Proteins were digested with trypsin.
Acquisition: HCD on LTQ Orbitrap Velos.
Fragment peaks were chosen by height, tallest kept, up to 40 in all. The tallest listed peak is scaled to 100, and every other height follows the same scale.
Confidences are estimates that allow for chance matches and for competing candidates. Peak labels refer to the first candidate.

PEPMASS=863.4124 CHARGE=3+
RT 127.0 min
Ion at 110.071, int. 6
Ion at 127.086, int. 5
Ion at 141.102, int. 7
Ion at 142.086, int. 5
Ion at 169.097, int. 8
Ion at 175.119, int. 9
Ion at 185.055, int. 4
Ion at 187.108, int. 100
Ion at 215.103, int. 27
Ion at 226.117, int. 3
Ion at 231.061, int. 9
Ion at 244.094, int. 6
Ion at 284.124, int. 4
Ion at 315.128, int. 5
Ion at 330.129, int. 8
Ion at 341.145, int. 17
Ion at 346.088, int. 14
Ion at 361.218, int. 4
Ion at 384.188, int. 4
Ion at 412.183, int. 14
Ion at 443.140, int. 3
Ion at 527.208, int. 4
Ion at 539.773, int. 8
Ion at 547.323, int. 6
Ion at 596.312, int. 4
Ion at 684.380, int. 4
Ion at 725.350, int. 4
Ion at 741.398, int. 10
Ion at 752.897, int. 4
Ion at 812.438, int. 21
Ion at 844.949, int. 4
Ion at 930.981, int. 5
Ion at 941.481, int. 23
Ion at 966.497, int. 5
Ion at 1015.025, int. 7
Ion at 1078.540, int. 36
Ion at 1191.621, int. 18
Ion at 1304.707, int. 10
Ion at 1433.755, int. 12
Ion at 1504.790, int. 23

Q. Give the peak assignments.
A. y1 +R 175.119 | y3 +SV 361.218 | y5 +SV 547.323 | y6 +H 684.380 | y7 +G 741.398 | y8 +A 812.438 | y9 +E 941.481 | y10 +H 1078.540 | y10^2 539.773 | y11 +L 1191.621 | y11^2 596.312 | y12 +L 1304.707 | y13 +E 1433.755 | y14 +A 1504.790 | y14^2 752.897 | y16^2 +AI 844.949 | y18^2 +GD 930.981 | y19^2 +A 966.497 | y20^2 +P 1015.025 | b2 +DV 215.103 | b3 +D 330.129 | a2 187.108 | int. PA-CO 141.102 | int. PA 169.097 | int. PAG 226.117 | int. DD 231.061 | int. AGD 244.094 | int. DPA 284.124 | int. AGDA 315.128 | int. DPAG 341.145 | int. DDD 346.088 | int. PAGDA 412.183 | int. DDDP 443.140 | Imm-H 110.071

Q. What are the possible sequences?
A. {"DVDDDPAGDAIAELLHEAGHSVSVR": "99%"}

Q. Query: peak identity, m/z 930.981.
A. Ion: y18^2. m/z: 930.981. Corresponds to the last 18 residues (GDAIAELLHEAGHSVSVR), charge 2+.

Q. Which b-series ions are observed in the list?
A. b2 and b3.